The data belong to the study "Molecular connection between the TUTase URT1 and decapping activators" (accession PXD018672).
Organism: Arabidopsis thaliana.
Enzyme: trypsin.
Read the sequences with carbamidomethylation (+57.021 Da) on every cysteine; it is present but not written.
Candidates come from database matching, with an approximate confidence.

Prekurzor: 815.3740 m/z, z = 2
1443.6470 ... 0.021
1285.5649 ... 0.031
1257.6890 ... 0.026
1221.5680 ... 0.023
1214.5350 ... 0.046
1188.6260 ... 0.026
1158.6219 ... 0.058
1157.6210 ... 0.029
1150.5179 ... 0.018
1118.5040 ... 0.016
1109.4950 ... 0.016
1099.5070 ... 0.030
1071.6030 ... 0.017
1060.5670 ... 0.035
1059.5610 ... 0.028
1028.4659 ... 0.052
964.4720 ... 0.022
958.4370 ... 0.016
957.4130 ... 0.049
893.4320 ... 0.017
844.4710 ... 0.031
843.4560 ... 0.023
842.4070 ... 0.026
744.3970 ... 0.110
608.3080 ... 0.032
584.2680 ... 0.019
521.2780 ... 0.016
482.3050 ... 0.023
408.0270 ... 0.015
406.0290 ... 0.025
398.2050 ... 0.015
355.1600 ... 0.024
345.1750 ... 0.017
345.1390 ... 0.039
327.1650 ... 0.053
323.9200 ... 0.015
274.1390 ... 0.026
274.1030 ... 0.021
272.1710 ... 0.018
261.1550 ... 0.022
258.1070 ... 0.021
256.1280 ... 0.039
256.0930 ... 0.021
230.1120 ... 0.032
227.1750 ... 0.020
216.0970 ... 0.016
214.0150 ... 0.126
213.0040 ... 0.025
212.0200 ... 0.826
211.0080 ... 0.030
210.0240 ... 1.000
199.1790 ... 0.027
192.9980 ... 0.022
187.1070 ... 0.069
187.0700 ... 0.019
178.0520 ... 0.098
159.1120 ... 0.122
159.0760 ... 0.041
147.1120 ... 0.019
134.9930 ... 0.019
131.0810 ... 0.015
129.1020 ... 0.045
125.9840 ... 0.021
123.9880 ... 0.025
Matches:
#1 SVSAADAADSFSM[+15.9949]LNK [confident]
Error: -1.1 ppm
Matched intensity: 20%
Order not shown by the fragments: S1-V2, A8-D9, S10-F11, M13-L14
Peak assignments:
147.1120  y(1)
261.1550  y(2)
521.2780  y(4)
608.3080  y(5)
842.4070  y(7)
1028.4659  y(9)
1099.5070  y(10)
1214.5350  y(11)
1285.5649  y(12)
1443.6470  y(14)
187.1070  b(2)
274.1390  b(3)
345.1750  b(4)
1109.4950  b(12)
129.1020  y(1)-H2O
893.4320  y(8)-CH4SO
964.4720  y(9)-CH4SO
1221.5680  y(12)-CH4SO
256.1280  b(3)-H2O
327.1650  b(4)-H2O
398.2050  b(5)-H2O
584.2680  b(7)-H2O
159.1120  a(2)